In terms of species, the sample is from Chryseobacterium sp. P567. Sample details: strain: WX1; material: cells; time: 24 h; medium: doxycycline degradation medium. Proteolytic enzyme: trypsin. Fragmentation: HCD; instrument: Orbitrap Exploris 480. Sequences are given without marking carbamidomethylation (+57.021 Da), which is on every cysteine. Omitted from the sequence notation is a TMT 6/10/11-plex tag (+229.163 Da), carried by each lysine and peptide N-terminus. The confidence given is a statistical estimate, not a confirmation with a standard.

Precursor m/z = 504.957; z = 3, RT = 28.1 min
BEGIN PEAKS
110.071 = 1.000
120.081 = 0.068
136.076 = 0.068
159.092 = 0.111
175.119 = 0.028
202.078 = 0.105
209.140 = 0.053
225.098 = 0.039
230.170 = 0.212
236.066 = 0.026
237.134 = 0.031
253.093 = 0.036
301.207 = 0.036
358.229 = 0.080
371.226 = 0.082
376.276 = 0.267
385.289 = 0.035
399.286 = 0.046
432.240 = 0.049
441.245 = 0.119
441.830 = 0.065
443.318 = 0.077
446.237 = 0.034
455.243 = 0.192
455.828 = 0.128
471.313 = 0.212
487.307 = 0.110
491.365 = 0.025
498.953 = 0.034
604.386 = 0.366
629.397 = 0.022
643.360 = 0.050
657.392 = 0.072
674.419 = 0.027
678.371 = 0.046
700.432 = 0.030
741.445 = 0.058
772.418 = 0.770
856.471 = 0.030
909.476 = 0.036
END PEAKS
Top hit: AGIWDHVEK
Reliability: 99%
Other possibilities: none found
Mods: only the fixed ones
Elemental formula: C64[13C]8H111N15[15N]2O18
Calculated mass: 1511.8502 Da
Share of listed intensity explained: 81%
Cleavages seen: 7 of 8
Observed mass: 1511.849 Da
Assigned peaks:
BEGIN PEAKS
110.071 = 1.000 [imm(H)]
120.081 = 0.068 [unassigned]
136.076 = 0.068 [unassigned]
159.092 = 0.111 [imm(W)]
175.119 = 0.028 [unassigned]
202.078 = 0.105 [unassigned]
209.140 = 0.053 [int. HV-CO]
225.098 = 0.039 [int. DH-CO]
230.170 = 0.212 [intact tag]
236.066 = 0.026 [unassigned]
237.134 = 0.031 [int. HV]
253.093 = 0.036 [int. DH]
301.207 = 0.036 [b1+]
358.229 = 0.080 [b2+]
371.226 = 0.082 [y4++]
376.276 = 0.267 [y1+]
385.289 = 0.035 [unassigned]
399.286 = 0.046 [unassigned]
432.240 = 0.049 [unassigned]
441.245 = 0.119 [unassigned]
441.830 = 0.065 [unassigned]
443.318 = 0.077 [a3+]
446.237 = 0.034 [b6-H2O++]
455.243 = 0.192 [b6++]
455.828 = 0.128 [unassigned]
471.313 = 0.212 [b3+]
487.307 = 0.110 [y2-H2O+]
491.365 = 0.025 [unassigned]
498.953 = 0.034 [parent-H2O+++]
604.386 = 0.366 [y3+]
629.397 = 0.022 [a4+]
643.360 = 0.050 [unassigned]
657.392 = 0.072 [b4+]
674.419 = 0.027 [unassigned]
678.371 = 0.046 [unassigned]
700.432 = 0.030 [unassigned]
741.445 = 0.058 [y4+]
772.418 = 0.770 [b5+]
856.471 = 0.030 [y5+]
909.476 = 0.036 [b6+]
END PEAKS